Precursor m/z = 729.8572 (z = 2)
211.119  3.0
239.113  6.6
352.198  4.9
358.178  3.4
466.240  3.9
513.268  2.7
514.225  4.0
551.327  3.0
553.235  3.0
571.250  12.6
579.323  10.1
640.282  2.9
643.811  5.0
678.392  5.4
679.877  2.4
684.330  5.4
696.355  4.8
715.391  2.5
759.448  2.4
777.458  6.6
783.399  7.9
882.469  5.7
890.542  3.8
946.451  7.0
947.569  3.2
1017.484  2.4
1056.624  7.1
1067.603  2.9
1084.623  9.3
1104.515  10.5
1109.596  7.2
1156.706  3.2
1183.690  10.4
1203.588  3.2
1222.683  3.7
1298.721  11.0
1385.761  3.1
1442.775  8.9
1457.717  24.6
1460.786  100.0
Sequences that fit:
1) GPTVSASYSLEYGK	high
Cleavages seen: 5 of 13; Source protein: Adenine phosphoribosyltransferase (Aprt, P08030); Protein positions: 94-107; Measured neutral mass: 1457.700 Da; Termini: one end was not made by the enzyme
Peak annotations:
211.119  3.0 = unknown
239.113  6.6 = unknown
352.198  4.9 = unknown
358.178  3.4 = unknown
466.240  3.9 = unknown
513.268  2.7 = b_6
514.225  4.0 = unknown
551.327  3.0 = unknown
553.235  3.0 = unknown
571.250  12.6 = unknown
579.323  10.1 = unknown
640.282  2.9 = unknown
643.811  5.0 = y_12-18(2+)
678.392  5.4 = unknown
679.877  2.4 = unknown
684.330  5.4 = unknown
696.355  4.8 = y_6
715.391  2.5 = unknown
759.448  2.4 = unknown
777.458  6.6 = unknown
783.399  7.9 = unknown
882.469  5.7 = unknown
890.542  3.8 = unknown
946.451  7.0 = y_8
947.569  3.2 = unknown
1017.484  2.4 = y_9
1056.624  7.1 = unknown
1067.603  2.9 = unknown
1084.623  9.3 = unknown
1104.515  10.5 = y_10
1109.596  7.2 = unknown
1156.706  3.2 = unknown
1183.690  10.4 = unknown
1203.588  3.2 = y_11
1222.683  3.7 = unknown
1298.721  11.0 = unknown
1385.761  3.1 = unknown
1442.775  8.9 = unknown
1457.717  24.6 = unknown
1460.786  100.0 = unknown

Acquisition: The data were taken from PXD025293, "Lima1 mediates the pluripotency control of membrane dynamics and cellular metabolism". Taxon: Mus musculus. Sample conditions: treatment: proximity-dependent biotinylation of Lima1 interactors; extract: anti-biotin antibody enrichment of biotinylated peptides. The peptides come from proteins digested with trypsin. The mass spectrometer was timsTOF Pro. These are deconvoluted peaks, so an ion of higher charge, the precursor included, can appear at its 1+ m/z.